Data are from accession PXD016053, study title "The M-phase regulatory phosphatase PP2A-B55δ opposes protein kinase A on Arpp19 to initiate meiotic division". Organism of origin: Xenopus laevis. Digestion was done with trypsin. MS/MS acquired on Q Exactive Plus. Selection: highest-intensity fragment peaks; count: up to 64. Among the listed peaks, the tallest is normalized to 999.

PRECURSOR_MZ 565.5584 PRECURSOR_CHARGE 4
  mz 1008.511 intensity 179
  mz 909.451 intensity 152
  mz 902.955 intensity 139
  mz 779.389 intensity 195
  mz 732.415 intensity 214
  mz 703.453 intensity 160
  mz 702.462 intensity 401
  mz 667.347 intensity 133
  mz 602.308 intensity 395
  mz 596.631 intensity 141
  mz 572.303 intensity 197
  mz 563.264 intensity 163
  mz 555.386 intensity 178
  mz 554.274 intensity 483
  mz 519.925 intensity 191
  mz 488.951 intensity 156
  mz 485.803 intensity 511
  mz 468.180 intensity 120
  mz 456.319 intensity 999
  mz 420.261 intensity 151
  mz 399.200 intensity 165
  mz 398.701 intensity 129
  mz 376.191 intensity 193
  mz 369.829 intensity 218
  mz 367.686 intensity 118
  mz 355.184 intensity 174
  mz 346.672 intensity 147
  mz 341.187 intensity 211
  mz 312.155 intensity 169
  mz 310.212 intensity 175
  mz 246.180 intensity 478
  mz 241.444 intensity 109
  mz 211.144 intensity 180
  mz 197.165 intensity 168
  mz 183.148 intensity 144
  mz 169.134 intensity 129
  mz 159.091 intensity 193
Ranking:
  KISNEHSPVDLEAHFVPLVK, probability 0.90
Elemental formula: C103H163N27O30; Calculated mass: 2258.2059 Da; Precursor mass error: -0.6 ppm; Intensity explained: 61%; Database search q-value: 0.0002; Stretches of unproven order: K1-E5, P8-D10, L11-A13, P17-L18, V19-K20
Marked peaks:
  mz 1008.511 intensity 179 <?>
  mz 909.451 intensity 152 <?>
  mz 902.955 intensity 139 <?>
  mz 779.389 intensity 195 <b14++>
  mz 732.415 intensity 214 <y13++>
  mz 703.453 intensity 160 <?>
  mz 702.462 intensity 401 <y6>
  mz 667.347 intensity 133 <?>
  mz 602.308 intensity 395 <b11-NH3++>
  mz 596.631 intensity 141 <?>
  mz 572.303 intensity 197 <b5>
  mz 563.264 intensity 163 <?>
  mz 555.386 intensity 178 <y5>
  mz 554.274 intensity 483 <b10++>
  mz 519.925 intensity 191 <b14+++>
  mz 488.951 intensity 156 <?>
  mz 485.803 intensity 511 <?>
  mz 468.180 intensity 120 <int. SNEH>
  mz 456.319 intensity 999 <y4>
  mz 420.261 intensity 151 <y7++>
  mz 399.200 intensity 165 <?>
  mz 398.701 intensity 129 <b7++>
  mz 376.191 intensity 193 <?>
  mz 369.829 intensity 218 <?>
  mz 367.686 intensity 118 <?>
  mz 355.184 intensity 174 <b6++>
  mz 346.672 intensity 147 <b6-NH3++>
  mz 341.187 intensity 211 <?>
  mz 312.155 intensity 169 <int. PVD>
  mz 310.212 intensity 175 <int. VPL>
  mz 246.180 intensity 478 <y2>
  mz 241.444 intensity 109 <?>
  mz 211.144 intensity 180 <int. PL>
  mz 197.165 intensity 168 <?>
  mz 183.148 intensity 144 <int. PL-CO>
  mz 169.134 intensity 129 <?>
  mz 159.091 intensity 193 <?>